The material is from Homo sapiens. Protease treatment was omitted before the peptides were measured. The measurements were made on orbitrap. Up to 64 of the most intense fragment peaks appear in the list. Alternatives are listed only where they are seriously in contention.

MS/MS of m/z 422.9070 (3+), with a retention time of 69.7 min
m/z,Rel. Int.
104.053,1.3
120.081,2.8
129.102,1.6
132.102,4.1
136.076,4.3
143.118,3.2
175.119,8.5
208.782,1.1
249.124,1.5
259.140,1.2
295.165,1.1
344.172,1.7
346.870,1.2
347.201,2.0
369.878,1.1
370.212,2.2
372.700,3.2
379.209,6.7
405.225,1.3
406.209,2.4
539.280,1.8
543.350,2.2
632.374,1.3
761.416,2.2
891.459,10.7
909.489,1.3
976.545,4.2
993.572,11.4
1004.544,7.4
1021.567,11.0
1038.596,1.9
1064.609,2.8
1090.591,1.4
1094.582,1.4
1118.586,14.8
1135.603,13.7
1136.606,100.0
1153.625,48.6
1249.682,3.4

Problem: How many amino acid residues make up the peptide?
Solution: 9 residues.

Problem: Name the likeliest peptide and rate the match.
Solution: RRYREFLNL (confidence 98%)

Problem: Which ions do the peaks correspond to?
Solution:
ion	m/z
Imm-F	120.08
y1	132.10
Imm-Y	136.08
b5-17^2	372.70
b4	632.37
b5	761.42
b6-17	891.46
a7	993.57
b7-17	1004.54
b7	1021.57
b8-17	1118.59
b8	1135.60

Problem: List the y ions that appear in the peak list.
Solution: y1.

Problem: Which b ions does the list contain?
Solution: b4, b5, b7 and b8.